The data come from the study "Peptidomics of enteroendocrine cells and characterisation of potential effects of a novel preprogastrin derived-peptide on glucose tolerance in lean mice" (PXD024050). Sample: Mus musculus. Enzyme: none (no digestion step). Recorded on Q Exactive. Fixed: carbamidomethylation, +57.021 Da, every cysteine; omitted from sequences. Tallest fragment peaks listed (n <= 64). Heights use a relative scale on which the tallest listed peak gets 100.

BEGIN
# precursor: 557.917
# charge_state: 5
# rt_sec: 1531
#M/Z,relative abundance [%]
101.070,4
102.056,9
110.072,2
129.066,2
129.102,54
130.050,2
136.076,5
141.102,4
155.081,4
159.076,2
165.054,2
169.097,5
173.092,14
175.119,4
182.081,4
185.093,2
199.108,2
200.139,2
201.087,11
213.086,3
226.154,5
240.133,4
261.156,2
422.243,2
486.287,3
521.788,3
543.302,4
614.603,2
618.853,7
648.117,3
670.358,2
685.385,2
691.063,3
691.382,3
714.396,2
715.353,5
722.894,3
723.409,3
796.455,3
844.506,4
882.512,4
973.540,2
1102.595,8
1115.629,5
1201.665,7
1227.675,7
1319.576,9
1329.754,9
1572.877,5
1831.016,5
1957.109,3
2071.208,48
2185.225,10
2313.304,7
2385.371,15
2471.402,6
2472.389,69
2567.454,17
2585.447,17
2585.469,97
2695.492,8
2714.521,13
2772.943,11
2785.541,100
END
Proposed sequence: AELSAKDLKEKKDKVEEKAGRKER
Estimated confidence: high, 99%
Modifications: none | Matched intensity: 68% | Protein: Parathymosin (Ptms, Q9D0J8) | Order not fixed by the main ion series: A5-D7, L8-E10, K18-A19, G20-E23
Identified fragments: 101.070 internal AG-CO; 102.056 imm. E; 129.066 internal AG; 159.076 internal SA; 173.092 a(2); 175.119 y(1); 200.139 internal AK; 201.087 b(2); 543.302 b(10)²⁺; 691.063 y(17)³⁺; 714.396 b(19)³⁺; 715.353 b(7); 722.894 y(12)²⁺; 844.506 y(7); 973.540 y(8); 1102.595 y(9); 1201.665 y(10); 1227.675 y(21)-H2O²⁺; 1329.754 y(11); 1572.877 y(13); 2071.208 y(17); 2385.371 y(20); 2472.389 y(21); 2567.454 y(22)-H2O; 2585.469 y(22); 2714.521 y(23); 2785.541 parent